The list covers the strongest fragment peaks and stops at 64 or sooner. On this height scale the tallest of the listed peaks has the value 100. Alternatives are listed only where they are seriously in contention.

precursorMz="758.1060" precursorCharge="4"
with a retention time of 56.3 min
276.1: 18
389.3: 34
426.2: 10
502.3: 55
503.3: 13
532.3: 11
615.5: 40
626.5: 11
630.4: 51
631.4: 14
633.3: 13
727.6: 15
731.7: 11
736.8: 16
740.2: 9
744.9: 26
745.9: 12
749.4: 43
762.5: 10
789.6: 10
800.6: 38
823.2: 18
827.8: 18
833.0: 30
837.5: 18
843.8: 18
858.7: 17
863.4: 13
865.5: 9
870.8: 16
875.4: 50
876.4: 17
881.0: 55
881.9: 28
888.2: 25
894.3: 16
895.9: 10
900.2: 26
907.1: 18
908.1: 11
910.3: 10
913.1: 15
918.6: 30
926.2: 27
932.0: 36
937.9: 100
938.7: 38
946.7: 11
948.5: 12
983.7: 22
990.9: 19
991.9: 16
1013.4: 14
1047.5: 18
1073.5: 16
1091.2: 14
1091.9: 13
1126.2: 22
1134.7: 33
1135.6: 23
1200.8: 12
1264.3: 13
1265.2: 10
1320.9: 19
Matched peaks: 937.9 y24^3, 502.3 y4, 630.4 y5, 875.4 y7, 389.3 y3, 1134.7 b11, 1135.6 b11 M+1, 1126.2 b20-H2O^2, 276.1 y2, 1047.5 y9, 876.4 y7 M+1, 736.8 b14^2, 913.1 y14^2, 631.4 y5 M+1, 1091.2 y18^2, 503.3 y4 M+1, 1200.8 b21^2, 948.5 y15^2, 532.3 b5
Likeliest peptide: SMLSLESTTLAAQ[+0.9840]HC[+71.0371]C[+71.0371]YGDNMQLITR
Estimated confidence: tentative
Not ruled out: SMLSLESTTLAAQHC[+71.0371]C[+71.0371]YGDNMQLITR at M+1, speculative
From protein: Isthmin-1 (Ism1, A2ATD1)
Location: 361-386
Organism: Mus musculus
Neutral mass: 3028.395 Da

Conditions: Species sampled: Mus musculus. Experimental condition: material: purified recombinant protein (ISM1-His); genotype: recombinant His-tagged Ism1; method: LC-MS, 6220 time-of-flight. Digestion of the proteins employed trypsin. Fragmentation method: CID. Fragment tolerance: 0.5 m/z.